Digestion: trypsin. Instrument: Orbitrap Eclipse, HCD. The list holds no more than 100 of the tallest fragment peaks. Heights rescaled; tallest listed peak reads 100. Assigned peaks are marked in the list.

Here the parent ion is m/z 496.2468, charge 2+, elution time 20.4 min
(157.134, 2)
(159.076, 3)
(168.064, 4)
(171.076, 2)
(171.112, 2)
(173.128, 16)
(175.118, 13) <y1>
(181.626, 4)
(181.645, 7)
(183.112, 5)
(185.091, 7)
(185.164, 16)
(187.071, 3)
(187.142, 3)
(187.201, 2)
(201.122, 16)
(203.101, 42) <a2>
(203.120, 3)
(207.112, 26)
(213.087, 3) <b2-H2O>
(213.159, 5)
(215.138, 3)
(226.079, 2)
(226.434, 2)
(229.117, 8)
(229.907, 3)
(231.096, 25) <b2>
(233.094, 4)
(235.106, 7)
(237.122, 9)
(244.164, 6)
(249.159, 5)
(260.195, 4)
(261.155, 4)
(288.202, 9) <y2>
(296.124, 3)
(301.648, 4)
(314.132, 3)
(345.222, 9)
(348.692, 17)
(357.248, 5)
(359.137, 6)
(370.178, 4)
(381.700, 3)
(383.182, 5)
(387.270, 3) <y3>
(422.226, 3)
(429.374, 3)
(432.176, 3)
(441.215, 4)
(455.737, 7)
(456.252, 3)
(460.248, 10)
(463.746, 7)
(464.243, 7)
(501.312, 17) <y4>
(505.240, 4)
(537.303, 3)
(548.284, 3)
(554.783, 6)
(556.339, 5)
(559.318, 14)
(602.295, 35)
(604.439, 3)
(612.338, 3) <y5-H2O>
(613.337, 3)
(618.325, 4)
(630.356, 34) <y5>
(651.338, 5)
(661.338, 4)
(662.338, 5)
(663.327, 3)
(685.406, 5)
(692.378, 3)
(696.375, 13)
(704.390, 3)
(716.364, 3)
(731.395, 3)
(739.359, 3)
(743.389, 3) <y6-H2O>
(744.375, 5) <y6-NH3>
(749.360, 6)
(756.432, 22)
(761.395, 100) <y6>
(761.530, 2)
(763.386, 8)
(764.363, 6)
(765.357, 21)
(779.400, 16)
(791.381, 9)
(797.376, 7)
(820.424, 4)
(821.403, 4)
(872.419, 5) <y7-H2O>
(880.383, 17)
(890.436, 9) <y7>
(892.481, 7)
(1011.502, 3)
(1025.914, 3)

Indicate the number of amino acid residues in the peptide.
A total of 8 residues.

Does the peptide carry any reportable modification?
None.

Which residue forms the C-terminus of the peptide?
Arginine, symbol R.

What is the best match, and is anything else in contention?
TEMENVIR (prob. 99%)
Another precursor seems to contribute: LDYPC[Carbamidomethyl]TPK, charge 2, m/z 497.24; its peaks: b2 at 229.117, y2 at 244.164, y4 at 505.240, y5 at 602.295, y6 at 765.357, y7 at 880.383